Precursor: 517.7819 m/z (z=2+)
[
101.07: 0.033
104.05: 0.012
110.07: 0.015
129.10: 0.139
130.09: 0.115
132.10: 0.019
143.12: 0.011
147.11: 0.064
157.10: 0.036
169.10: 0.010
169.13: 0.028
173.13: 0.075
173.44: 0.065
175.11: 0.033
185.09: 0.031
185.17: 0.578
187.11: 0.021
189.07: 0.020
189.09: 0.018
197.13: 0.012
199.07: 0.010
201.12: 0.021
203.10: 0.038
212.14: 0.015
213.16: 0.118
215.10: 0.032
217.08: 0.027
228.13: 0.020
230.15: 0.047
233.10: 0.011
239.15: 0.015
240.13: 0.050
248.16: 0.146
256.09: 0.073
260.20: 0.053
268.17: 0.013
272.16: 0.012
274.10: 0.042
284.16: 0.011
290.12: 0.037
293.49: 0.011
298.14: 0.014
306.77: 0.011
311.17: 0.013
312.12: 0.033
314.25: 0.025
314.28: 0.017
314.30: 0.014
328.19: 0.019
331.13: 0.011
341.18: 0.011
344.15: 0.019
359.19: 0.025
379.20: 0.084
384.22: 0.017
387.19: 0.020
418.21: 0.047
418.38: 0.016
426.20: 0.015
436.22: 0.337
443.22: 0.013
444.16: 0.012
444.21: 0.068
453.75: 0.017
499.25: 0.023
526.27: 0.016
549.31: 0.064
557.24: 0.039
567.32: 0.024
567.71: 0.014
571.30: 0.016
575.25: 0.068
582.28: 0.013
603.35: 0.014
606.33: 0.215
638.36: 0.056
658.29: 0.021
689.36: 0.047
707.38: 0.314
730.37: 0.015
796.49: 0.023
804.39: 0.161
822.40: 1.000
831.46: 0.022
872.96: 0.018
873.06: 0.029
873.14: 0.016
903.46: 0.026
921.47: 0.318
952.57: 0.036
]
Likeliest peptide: LVDTGIGMTK - 0.65 / IVDTGIGMTK - 0.35
The I/L forms fit the peaks equally well.
Observed mass: 1033.549 Da
Peaks accounted for (first sequence): y8 = 822.40, a2 = 185.17, y4 = 436.22, y9 = 921.47, y7 = 707.38, y6 = 606.33, y8-H2O = 804.39, y2 = 248.16, y1-H2O = 129.10, b2 = 213.16, y1-NH3 = 130.09, y3 = 379.20, internal-DTG-H2O = 256.09, y5 = 549.31, y1 = 147.11, y7-H2O = 689.36, y2-H2O = 230.15, y4-H2O = 418.21, internal-DTG = 274.10, internal-GMT = 290.12, internal-VD = 215.10, internal-DT = 217.08, y9-H2O = 903.46, internal-VD-CO = 187.11, internal-DTGI = 387.19, internal-GIG = 228.13, internal-GM = 189.07, b3 = 328.19, internal-DT-CO = 189.09, immonium M = 104.05, internal-TGI = 272.16, internal-MT = 233.10, internal-DT-H2O = 199.07

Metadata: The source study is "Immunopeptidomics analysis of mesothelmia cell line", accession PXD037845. The sample was taken from Homo sapiens. Enzyme field: none; sample not digested. Recorded on Orbitrap Fusion.